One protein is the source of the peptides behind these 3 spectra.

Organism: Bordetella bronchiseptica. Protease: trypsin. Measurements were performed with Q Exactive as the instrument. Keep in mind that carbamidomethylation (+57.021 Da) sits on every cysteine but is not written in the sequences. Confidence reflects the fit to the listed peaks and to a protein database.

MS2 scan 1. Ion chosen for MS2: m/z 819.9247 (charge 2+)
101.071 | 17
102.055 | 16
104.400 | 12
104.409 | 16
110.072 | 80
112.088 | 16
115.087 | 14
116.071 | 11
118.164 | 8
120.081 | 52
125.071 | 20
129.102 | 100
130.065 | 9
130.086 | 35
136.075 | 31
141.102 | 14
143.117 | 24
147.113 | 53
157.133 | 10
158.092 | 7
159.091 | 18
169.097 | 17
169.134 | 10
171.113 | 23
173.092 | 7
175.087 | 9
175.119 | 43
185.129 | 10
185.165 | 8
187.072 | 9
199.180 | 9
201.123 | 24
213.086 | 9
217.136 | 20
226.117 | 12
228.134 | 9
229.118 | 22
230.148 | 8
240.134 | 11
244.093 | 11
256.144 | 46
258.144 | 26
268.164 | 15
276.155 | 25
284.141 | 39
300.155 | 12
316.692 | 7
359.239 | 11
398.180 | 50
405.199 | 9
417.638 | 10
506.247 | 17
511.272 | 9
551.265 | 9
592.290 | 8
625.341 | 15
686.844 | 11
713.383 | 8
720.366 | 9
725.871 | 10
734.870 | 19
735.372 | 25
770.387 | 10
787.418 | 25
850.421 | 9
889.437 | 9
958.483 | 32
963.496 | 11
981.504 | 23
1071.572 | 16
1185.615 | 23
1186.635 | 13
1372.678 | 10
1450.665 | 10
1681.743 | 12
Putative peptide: VAPWNLHTTLTEEK (very high)
Annotation: 129.102 is y1-H2O; 110.072 is immonium H; 147.113 is y1; 398.180 is int(PWN); 130.086 is y1-NH3; 958.483 is y8; 258.144 is y2-H2O; 735.372 is y12^2 13C; 276.155 is y2; 143.117 is a2; 1185.615 is y10; 171.113 is b2; 734.870 is y12^2; 159.091 is immonium W; 506.247 is y4; 102.055 is immonium E; 1071.572 is y9; 268.164 is b3; 770.387 is y13^2; 725.871 is y12-H2O^2; 405.199 is y3; 551.265 is b5-NH3; 720.366 is y6

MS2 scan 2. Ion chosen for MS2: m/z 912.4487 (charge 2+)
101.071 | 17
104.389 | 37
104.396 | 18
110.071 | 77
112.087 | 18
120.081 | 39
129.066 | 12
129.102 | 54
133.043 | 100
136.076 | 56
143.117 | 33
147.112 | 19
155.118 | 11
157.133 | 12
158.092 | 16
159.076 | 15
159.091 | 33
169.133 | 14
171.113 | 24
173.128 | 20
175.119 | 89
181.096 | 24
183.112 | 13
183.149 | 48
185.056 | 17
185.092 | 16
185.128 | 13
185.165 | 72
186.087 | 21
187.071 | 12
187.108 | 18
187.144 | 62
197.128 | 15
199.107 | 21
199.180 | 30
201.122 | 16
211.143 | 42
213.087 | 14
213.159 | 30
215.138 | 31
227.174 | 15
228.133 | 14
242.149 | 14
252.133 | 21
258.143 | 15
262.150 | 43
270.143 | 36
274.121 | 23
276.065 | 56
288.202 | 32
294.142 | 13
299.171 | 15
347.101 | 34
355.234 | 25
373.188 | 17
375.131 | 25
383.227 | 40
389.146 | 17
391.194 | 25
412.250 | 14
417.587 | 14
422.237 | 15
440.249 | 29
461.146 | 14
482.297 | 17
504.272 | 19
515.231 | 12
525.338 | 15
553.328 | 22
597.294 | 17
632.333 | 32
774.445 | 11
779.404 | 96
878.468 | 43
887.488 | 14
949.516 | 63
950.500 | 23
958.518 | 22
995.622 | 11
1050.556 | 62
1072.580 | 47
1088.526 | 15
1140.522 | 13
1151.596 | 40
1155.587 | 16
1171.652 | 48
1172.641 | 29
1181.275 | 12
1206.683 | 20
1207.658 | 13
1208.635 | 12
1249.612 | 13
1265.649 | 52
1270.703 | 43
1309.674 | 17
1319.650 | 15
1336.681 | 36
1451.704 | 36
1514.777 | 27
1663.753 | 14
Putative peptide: VLCDANTTAVFQLESR (very high)
Annotation: 133.043 is immonium C(cam); 779.404 is y6; 175.119 is y1; 185.165 is a2; 949.516 is y8; 1050.556 is y9; 1265.649 is y11; 878.468 is y7; 262.150 is y2; 1151.596 is y10; 120.081 is immonium F; 1336.681 is y12; 1451.704 is y13; 347.101 is int(CDA); 632.333 is y5; 213.159 is b2; 391.194 is y3; 504.272 is y4; 112.087 is immonium R-NH3; 389.146 is int(LCD); 101.071 is immonium Q; 373.188 is b3; 158.092 is y1-NH3; 1319.650 is y12-NH3; 461.146 is int(CDAN)

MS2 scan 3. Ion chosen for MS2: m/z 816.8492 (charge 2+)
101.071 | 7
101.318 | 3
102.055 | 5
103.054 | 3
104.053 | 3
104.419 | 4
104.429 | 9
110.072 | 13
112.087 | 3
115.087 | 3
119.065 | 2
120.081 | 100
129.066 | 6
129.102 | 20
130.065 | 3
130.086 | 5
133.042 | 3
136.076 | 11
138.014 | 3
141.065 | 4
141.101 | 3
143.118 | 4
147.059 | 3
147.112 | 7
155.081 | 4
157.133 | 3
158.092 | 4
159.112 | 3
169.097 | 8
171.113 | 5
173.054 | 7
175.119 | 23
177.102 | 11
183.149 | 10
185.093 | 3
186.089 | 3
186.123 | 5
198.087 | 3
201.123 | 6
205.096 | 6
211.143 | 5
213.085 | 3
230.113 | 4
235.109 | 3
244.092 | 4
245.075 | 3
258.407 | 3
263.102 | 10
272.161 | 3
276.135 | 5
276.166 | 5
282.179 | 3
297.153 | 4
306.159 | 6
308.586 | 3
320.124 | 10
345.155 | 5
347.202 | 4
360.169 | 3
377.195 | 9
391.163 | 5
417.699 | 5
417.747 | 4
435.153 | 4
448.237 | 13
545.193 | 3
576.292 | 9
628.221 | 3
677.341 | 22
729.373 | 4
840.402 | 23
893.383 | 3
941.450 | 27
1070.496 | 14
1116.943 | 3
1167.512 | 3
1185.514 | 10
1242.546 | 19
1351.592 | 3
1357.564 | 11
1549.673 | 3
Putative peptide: AGFDGDETYTQAAMR (very high)
Annotation: 120.081 is immonium F; 941.450 is y8; 840.402 is y7; 175.119 is y1; 677.341 is y6; 1242.546 is y11; 1070.496 is y9; 448.237 is y4; 177.102 is int(GF-CO); 1357.564 is y12; 136.076 is immonium Y; 1185.514 is y10; 320.124 is int(GFD); 263.102 is int(FD); 576.292 is y5; 377.195 is y3; 173.054 is int(DG); 101.071 is a2; 306.159 is y2; 205.096 is int(GF); 129.066 is b2; 102.055 is immonium E; 391.163 is b4; 276.135 is b3; 435.153 is int(FDGD); 158.092 is y1-NH3; 230.113 is int(TQ); 360.169 is y3-NH3; 112.087 is immonium R-NH3; 245.075 is int(DE); 235.109 is int(FD-CO); 104.053 is immonium M; 1167.512 is y10-H2O; 545.193 is b6-H2O

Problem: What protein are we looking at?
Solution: DNA polymerase III subunit alpha (L490_3254, A0ABR4RHB4).

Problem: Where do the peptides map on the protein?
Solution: AGFDGDETYTQAAMR (205-219), VLCDANTTAVFQLESR (633-648), VAPWNLHTTLTEEK (975-988).

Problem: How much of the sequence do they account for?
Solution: Out of 1191 residues, 45; that is 4%.